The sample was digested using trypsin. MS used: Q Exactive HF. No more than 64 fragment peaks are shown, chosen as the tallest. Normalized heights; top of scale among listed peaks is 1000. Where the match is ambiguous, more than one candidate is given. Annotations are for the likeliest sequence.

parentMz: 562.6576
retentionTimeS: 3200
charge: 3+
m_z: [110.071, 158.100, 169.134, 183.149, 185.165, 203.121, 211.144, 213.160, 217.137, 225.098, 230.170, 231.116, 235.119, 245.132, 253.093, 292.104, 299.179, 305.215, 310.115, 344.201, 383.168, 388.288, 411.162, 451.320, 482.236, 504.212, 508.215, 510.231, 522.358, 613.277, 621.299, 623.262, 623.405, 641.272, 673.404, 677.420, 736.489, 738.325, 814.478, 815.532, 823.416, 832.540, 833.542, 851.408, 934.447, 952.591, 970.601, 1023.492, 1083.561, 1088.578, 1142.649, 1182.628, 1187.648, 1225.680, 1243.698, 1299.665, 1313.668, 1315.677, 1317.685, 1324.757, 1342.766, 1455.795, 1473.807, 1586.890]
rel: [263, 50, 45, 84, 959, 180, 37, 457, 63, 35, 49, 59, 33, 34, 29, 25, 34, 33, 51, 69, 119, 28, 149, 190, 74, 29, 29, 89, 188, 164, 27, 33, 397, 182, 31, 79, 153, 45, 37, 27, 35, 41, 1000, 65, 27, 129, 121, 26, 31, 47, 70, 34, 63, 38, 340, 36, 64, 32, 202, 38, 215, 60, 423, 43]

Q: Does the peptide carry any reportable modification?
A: Yes: a TMTpro tag on K13.

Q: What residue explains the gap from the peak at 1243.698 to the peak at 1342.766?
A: The gap amounts to 99.068; the matching residue is valine (V) at residue mass 99.068.

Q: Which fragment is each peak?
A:
ion	m/z
imm(H)	110.07
internal PI-CO	183.15
a2	185.17
internal MV-CO	203.12
internal PI	211.14
b2	213.16
internal IM-CO	217.14
internal DH-CO	225.10
internal MV	231.12
internal HP	235.12
internal IM	245.13
internal DH	253.09
cleaved tag	305.22
internal GDH	310.12
b3	344.20
internal TGDH	411.16
y1	451.32
y2	522.36
y3	623.41
y4	736.49
y5-H2O	815.53
y5	833.54
y6-H2O	952.59
y6	970.60
y8	1142.65
y9-H2O	1225.68
y9	1243.70
y10-H2O	1324.76
y10	1342.77
y11-H2O	1455.80
y11	1473.81
y12	1586.89

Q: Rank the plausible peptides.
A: VIMVTGDHPITAK(+304.21) (confidence 0.99)

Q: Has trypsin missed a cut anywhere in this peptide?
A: It has none.

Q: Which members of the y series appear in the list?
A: y1, y2, y3, y4, y5, y6, y8, y9, y10, y11 and y12.

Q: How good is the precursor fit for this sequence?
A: +0.2 ppm, based on a calculated m/z of 562.6575.